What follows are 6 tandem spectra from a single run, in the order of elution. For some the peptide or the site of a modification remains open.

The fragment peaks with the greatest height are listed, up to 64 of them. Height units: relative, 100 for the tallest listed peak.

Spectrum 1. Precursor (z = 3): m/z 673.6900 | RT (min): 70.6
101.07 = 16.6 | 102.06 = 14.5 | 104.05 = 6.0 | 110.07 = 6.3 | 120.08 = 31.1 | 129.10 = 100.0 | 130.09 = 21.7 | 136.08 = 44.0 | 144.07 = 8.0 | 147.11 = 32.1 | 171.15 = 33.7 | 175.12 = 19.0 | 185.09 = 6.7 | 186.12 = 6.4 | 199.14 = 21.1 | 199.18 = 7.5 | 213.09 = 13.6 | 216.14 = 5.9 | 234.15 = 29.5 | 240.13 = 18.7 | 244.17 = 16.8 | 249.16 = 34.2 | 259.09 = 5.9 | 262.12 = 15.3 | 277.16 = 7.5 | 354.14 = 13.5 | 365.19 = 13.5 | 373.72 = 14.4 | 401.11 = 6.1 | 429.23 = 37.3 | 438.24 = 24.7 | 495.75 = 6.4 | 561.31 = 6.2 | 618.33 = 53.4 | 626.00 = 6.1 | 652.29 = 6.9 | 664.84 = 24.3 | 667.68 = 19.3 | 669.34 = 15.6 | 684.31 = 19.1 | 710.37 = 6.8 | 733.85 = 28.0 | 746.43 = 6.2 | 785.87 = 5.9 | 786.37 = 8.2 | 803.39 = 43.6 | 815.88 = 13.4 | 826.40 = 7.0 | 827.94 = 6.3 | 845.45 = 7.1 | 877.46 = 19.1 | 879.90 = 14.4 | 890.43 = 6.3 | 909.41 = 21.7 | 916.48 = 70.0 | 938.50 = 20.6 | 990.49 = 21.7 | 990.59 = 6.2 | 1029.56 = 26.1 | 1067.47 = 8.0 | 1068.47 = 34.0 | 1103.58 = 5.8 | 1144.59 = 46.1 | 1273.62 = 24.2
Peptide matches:
- [+42.0106]-TSVTRSEIIDEKGPVMSK (0.90)
Backbone bonds with an ion: 12 of 17
Annotation: 102.06 imm. E, 104.05 imm. M, 129.10 y1-H2O, 130.09 y1-NH3, 144.07 b1, 147.11 y1, 186.12 internal KG, 213.09 b2-H2O, 216.14 y2-H2O, 234.15 y2, 365.19 y3, 373.72 y7 2+, 429.23 y8-H2O 2+, 438.24 y8 2+, 495.75 y9 2+, 561.31 y5, 618.33 y6, 626.00 y17 3+, 664.84 y12-NH3 2+, 667.68 prec-H2O 3+, 746.43 y7, 786.37 b7-NH3, 803.39 b7, 827.94 b15 2+, 845.45 y15 2+, 916.48 b8, 938.50 y17 2+, 990.49 y9, 1029.56 b9, 1103.58 y10, 1144.59 b10, 1273.62 b11

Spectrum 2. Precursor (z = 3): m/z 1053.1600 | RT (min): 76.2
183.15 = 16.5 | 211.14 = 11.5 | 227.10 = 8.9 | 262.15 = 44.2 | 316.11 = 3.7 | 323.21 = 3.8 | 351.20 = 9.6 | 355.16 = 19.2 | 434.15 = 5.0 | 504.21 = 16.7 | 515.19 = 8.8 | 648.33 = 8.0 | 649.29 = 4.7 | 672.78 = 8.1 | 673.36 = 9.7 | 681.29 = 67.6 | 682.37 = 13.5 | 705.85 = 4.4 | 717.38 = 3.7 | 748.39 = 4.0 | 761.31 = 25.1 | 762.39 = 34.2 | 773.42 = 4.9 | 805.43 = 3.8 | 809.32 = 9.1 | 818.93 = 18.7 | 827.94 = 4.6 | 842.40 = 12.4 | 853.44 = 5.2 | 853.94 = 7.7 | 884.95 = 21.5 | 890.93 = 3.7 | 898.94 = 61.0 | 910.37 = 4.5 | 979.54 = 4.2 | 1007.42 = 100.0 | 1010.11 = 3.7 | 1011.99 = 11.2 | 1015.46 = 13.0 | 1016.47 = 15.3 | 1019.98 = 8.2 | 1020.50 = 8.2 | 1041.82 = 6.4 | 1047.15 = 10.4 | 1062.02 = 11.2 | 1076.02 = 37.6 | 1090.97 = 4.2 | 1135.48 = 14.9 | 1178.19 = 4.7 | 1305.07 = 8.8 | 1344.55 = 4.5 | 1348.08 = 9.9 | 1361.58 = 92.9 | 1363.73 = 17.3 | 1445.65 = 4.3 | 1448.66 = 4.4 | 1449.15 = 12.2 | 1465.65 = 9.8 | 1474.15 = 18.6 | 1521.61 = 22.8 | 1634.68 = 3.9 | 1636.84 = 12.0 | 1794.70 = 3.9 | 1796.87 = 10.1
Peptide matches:
- LPGPVSSARNPSTVC[+57.0215]LC[+57.0215]PEQPTC[+57.0215]SNADSR (0.90)
Backbone bonds with an ion: 14 of 28
Annotation: 183.15 a2, 211.14 b2, 227.10 internal PE, 262.15 y2, 351.20 internal PGPV, 355.16 internal PEQ, 434.15 internal C[+57.0215]LC[+57.0215], 504.21 y9 2+, 515.19 internal C[+57.0215]PEQ, 649.29 y6, 672.78 y12-NH3 2+, 673.36 b14-H2O 2+, 681.29 y12 2+, 682.37 b14 2+, 761.31 y13 2+, 762.39 b15 2+, 809.32 y7, 818.93 b16 2+, 898.94 b17 2+, 910.37 y8, 979.54 b10, 1007.42 y9, 1011.99 b19 2+, 1015.46 y28 3+, 1047.15 prec-H2O 3+, 1076.02 b20 2+, 1135.48 y10, 1344.55 y12-NH3, 1361.58 y12, 1363.73 b14, 1445.65 y26 2+, 1448.66 b27 2+, 1449.15 b27 2+ M+1, 1465.65 y27-NH3 2+, 1474.15 y27 2+, 1521.61 y13, 1634.68 y14, 1636.84 b16, 1796.87 b17

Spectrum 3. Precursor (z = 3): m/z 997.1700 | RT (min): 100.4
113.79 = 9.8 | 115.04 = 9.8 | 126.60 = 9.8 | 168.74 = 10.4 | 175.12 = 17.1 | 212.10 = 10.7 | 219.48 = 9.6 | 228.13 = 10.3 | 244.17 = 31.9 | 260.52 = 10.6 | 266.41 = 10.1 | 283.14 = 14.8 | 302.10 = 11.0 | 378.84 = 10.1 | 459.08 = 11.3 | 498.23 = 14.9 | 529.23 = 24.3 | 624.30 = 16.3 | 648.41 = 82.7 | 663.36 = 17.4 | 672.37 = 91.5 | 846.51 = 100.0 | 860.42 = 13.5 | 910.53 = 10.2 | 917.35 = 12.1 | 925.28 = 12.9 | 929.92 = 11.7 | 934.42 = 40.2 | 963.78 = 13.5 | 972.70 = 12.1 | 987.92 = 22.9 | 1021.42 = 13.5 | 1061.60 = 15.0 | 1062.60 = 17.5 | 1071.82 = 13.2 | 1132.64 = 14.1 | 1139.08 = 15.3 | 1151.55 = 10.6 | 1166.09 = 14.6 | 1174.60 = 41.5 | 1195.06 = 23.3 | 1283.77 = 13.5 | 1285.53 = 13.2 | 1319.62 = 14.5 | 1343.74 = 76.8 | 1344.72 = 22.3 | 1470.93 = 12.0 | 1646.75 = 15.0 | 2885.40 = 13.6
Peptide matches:
- GAVDDAIAFGGKTDQEAPNASQPTPPPLPK (0.90)
Backbone bonds with an ion: 11 of 29
Annotation: 212.10 internal PN, 228.13 b3, 244.17 y2, 283.14 internal APN, 302.10 internal DDA, 498.23 internal PNASQ, 529.23 b6, 624.30 b7-H2O, 648.41 y6, 663.36 y13-H2O 2+, 672.37 y13 2+, 846.51 y8, 860.42 b9, 1061.60 y10, 1062.60 y10 M+1, 1132.64 y11, 1139.08 y22 2+, 1166.09 y23-NH3 2+, 1174.60 y23 2+, 1343.74 y13, 1646.75 b17

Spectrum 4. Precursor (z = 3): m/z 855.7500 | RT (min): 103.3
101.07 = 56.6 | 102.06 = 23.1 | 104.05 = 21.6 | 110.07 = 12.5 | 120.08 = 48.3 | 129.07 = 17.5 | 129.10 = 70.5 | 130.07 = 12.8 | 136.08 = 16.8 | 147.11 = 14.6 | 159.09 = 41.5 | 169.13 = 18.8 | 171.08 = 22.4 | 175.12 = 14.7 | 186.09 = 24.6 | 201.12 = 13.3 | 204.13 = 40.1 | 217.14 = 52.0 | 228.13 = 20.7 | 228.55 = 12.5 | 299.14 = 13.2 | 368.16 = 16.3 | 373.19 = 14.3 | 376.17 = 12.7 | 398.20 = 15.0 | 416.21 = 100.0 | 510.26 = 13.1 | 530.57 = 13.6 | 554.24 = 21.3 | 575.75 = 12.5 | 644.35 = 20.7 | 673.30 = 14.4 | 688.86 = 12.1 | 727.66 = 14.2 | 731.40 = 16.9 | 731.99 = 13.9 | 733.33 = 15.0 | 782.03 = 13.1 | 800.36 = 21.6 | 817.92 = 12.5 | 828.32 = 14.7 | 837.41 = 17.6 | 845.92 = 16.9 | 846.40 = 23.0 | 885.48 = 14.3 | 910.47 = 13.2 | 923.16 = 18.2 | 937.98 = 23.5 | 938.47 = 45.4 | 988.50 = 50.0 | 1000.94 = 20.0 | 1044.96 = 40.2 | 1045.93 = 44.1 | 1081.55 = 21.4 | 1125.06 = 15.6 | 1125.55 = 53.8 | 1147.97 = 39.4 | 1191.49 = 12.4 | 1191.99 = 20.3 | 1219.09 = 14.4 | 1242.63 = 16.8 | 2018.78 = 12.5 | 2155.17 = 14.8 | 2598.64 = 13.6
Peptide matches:
- AGSTSWTGFQTKAEVEQVELPDGK (0.90)
Backbone bonds with an ion: 10 of 23
Annotation: 101.07 a2, 102.06 imm. E, 120.08 imm. F, 129.07 b2, 129.10 y1-H2O, 147.11 y1, 159.09 imm. W, 204.13 y2, 299.14 b4-H2O, 398.20 y4-H2O, 416.21 y4, 673.30 b7-H2O, 885.48 y8, 937.98 y17 2+, 938.47 y17 2+ M+1, 988.50 y18 2+, 1081.55 y19 2+, 1125.06 y20 2+, 1219.09 y22 2+, 1242.63 y11

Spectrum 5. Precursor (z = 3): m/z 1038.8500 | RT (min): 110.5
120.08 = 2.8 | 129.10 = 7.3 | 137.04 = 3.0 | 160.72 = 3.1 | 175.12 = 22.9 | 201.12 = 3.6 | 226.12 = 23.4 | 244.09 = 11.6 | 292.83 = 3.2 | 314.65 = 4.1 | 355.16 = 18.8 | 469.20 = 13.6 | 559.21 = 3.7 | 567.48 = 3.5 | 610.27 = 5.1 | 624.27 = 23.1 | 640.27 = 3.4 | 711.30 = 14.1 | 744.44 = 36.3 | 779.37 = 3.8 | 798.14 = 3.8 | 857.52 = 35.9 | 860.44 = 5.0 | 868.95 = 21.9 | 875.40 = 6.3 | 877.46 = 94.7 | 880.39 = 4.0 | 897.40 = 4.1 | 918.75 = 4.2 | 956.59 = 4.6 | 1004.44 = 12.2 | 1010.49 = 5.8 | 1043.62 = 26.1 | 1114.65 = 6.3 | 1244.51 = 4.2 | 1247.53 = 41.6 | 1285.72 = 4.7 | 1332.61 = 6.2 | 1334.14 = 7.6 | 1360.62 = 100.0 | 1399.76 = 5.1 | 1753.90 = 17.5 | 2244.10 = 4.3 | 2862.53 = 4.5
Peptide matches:
- DINRNFDENEIPQENGNASVISQQIIR as its M+1 isotope (0.90)
Backbone bonds with an ion: 12 of 26
Annotation: 120.08 imm. F, 175.12 y1, 201.12 a2, 226.12 internal PQ, 244.09 internal EN, 355.16 internal PQE, 469.20 internal PQEN, 624.27 b10 2+, 640.27 internal PQENGN, 744.44 y6, 857.52 y7, 868.95 y16-NH3 2+, 875.40 b7, 877.46 y16 2+, 956.59 y8, 1004.44 b8, 1043.62 y9, 1114.65 y10, 1247.53 b10, 1285.72 y12, 1360.62 b11, 1399.76 y13

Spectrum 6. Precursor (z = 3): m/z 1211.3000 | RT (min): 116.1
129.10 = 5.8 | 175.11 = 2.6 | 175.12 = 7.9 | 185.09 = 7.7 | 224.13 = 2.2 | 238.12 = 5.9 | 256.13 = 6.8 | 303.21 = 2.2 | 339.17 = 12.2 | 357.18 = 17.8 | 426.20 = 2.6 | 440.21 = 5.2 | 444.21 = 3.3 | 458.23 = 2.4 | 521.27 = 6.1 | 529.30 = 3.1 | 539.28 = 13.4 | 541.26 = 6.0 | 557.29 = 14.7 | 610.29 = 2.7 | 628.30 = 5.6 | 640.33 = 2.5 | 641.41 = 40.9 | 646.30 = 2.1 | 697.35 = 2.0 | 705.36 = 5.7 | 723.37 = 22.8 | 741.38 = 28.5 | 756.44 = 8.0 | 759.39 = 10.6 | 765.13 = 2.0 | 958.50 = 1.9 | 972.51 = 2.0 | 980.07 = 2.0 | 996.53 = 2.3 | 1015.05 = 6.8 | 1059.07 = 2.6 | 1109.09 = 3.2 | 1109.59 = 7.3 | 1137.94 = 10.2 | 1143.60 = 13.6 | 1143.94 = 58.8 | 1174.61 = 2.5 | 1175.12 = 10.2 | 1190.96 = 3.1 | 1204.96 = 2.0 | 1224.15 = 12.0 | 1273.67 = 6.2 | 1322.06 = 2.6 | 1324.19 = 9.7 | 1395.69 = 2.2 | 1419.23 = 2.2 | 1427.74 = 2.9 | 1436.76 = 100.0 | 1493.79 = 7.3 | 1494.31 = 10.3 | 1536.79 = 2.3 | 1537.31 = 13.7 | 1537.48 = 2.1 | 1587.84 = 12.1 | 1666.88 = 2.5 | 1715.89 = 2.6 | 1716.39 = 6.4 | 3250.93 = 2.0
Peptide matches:
- TTPSATSLPQ[+0.9840]TVVMTSPVTLTSQTTKTDDPQLKR (0.75)
- TTPSATSLPQTVVMTSPVTLTSQTTKTDDPQLKR as its M+1 isotope (0.15)
Annotation, taking the likeliest candidate: 175.11 a2, 175.12 y1, 185.09 b2-H2O, 238.12 internal PSA-H2O, 256.13 internal PSA, 303.21 y2, 357.18 internal TPSA, 440.21 b5-H2O, 444.21 internal PSATS, 458.23 b5, 541.26 b6-H2O, 557.29 internal PSATSL, 628.30 b7-H2O, 641.41 y5, 646.30 b7, 741.38 b8-H2O, 756.44 y6, 759.39 b8, 972.51 y8, 1015.05 y18 2+, 1109.09 y20 2+, 1109.59 y20 2+ M+1, 1143.94 y32 3+, 1174.61 y21 2+, 1224.15 y22 2+, 1273.67 y23 2+, 1324.19 y24 2+, 1493.79 y27 2+, 1537.31 y28 2+, 1587.84 y29 2+, 1666.88 y31 2+

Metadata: The biological material was derived from Homo sapiens. Experimental condition: strain: K562; material: cytoplasmic fraction; extract: total protein; method: nanoLC-MS/MS Q Exactive Plus, data-dependent. For digestion, trypsin was used. Fragmentation technique: HCD.